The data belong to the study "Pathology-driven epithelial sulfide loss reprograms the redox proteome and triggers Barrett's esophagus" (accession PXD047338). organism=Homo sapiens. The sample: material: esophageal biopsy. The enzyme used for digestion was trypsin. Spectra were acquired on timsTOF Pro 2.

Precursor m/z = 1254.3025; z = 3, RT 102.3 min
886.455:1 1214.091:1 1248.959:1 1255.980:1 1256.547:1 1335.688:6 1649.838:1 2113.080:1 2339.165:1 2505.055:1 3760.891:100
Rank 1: AKQVVSVVQDEEVGLPFEASPESPPPASPDGVTEIR (60%)
Precursor neutral mass: 3759.886 Da
Interpreted peaks:
886.455 y8
1335.688 y13
2113.080 b20
2339.165 b22 +PE
3760.891 p